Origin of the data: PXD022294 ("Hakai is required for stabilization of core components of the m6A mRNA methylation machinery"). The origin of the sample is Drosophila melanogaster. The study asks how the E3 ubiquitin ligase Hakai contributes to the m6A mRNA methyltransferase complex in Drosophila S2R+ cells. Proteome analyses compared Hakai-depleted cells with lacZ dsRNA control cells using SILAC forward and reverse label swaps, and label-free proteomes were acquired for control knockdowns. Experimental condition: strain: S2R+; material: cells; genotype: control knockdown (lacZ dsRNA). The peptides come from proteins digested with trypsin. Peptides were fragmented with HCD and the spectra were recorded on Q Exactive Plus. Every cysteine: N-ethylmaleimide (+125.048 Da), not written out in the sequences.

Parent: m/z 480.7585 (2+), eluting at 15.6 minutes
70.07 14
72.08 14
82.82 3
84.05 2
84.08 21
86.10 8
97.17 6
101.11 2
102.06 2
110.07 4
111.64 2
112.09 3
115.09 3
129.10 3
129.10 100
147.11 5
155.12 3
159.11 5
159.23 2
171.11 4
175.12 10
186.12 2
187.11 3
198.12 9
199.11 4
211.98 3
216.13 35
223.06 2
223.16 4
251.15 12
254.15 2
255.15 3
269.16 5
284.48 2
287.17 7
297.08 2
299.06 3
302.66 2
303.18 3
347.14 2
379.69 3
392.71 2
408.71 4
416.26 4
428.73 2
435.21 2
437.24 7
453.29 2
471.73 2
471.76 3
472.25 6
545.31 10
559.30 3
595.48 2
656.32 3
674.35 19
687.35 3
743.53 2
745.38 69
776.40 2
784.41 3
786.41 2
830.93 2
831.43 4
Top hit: SKAEELQR
Reliability: confident, 99%
Elemental formula: C39H69N13O15; Precursor mass error: -1.2 ppm; Matched intensity: 48%; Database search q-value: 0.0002; Species: Drosophila melanogaster; Observed mass: 959.502 Da; Residues whose order the peaks leave open: none
Ion assignments: Imm-E-H2O at 84.05, Imm-K-NH3 at 84.08, Imm-L/I at 86.10, Imm-K at 101.11, Imm-E at 102.06, Imm-R-NH3 at 112.09, y1 at 175.12, b2-H2O at 198.12, b2-NH3 at 199.11, b2 at 216.13, b3-H2O at 269.16, b3 at 287.17, y2 at 303.18, y3 at 416.26, y7-NH3++ at 428.73, y7++ at 437.24, precursor-H2O++ at 471.76, precursor-NH3++ at 472.25, y4 at 545.31, y5 at 674.35, y6 at 745.38